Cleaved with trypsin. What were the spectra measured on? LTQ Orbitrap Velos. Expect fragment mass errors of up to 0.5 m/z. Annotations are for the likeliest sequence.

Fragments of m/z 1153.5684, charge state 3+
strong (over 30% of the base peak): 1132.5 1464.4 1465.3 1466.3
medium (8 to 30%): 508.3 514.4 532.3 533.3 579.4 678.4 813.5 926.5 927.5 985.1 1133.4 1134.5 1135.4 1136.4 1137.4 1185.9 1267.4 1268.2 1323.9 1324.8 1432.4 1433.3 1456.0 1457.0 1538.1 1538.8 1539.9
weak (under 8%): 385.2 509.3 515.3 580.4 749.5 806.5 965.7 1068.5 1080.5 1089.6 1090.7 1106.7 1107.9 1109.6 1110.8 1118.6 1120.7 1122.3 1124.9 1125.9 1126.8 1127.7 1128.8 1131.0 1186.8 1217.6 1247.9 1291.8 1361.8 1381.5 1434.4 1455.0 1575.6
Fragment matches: y8 (965.7), y9 +D (1080.5), y10 +H (1217.6), y17++ (985.1), y22++ (1185.9), y23++ +Y (1267.4), y24++ +I (1323.9), y27++ +PAI (1464.4), y28++ +F (1538.1), y29+++ +K (1068.5), b4 (385.2), b5 +F (532.3), b8 +PAI (813.5), b9 +I (926.5), b10 +Y (1089.6), b24++ (1247.9), b5-H2O (514.4), b5 M+1 (533.3), b9 M+1 (927.5), b10 M+1 (1090.7)
Likeliest peptide: AANKFPAIIYGGSEAPIAIELDHDQVM[+15.9949]NMQAK 55%; else AANKFPAIIYGGSEAPIAIELDHDQVMNM[+15.9949]QAK 35%
The doubt is over which residue is modified.
Precursor neutral mass: 3457.683 Da